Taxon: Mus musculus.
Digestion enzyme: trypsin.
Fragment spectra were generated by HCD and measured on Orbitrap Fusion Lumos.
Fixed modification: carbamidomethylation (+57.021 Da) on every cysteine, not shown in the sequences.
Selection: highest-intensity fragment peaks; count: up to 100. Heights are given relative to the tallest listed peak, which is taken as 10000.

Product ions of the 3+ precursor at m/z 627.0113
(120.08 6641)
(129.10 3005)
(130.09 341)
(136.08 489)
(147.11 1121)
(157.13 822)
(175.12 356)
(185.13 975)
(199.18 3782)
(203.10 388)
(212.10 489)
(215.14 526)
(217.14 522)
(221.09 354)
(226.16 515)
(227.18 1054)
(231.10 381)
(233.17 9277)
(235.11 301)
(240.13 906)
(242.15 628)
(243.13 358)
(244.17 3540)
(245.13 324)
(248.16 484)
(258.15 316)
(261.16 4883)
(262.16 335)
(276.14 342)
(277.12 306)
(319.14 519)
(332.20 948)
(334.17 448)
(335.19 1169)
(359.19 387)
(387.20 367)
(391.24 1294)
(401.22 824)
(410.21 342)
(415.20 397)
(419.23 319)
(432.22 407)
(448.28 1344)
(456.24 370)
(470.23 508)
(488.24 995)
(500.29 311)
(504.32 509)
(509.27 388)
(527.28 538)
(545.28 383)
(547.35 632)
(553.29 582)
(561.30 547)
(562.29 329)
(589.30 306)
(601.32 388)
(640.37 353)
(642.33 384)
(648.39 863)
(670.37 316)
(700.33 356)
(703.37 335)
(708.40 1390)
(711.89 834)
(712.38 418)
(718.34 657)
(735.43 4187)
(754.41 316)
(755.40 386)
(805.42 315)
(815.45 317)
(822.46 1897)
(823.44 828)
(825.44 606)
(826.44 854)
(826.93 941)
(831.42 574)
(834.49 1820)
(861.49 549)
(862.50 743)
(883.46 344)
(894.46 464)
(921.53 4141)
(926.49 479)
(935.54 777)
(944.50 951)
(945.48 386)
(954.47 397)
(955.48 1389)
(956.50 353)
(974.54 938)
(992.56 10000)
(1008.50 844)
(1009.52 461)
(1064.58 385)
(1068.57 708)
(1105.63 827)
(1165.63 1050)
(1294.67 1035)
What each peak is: 120.08 [imm. F], 129.10 [y1-H2O], 130.09 [y1-NH3], 147.11 [y1], 199.18 [a2], 226.16 [y2-H2O], 227.18 [b2], 244.17 [y2], 319.14 [int(NGF)], 359.19 [int(TEK)], 391.24 [y3], 432.22 [int(INGF)], 488.24 [int(TEKE)], 504.32 [y4], 703.37 [y12-NH3 2+], 708.40 [y6], 711.89 [y12 2+], 805.42 [y7-NH3], 815.45 [b7], 822.46 [y7], 826.93 [y14 2+], 883.46 [y15 2+], 926.49 [b8-H2O], 935.54 [y8], 944.50 [b8], 1064.58 [y9], 1165.63 [y10], 1294.67 [y11]
Match: IITEKETEINGFLFPK (confidence 99%)
Mods: none | Precursor error: -1.0 ppm | Bonds covered: 13 of 15 | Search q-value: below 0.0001 | From protein: Sterol 26-hydroxylase, mitochondrial (Cyp27a1, Q9DBG1) | Position in protein: 408-423 | Order taken from the database: T3-E4, G11-F12
Another precursor seems to contribute: FLASVSTVLTSK (2+, m/z 626.86): 261.16 [b2], 332.20 [b3], 335.19 [y3], 419.23 [b4], 448.28 [y4], 547.35 [y5], 648.39 [y6], 735.43 [y7], 834.49 [y8], 921.53 [y9], 992.56 [y10]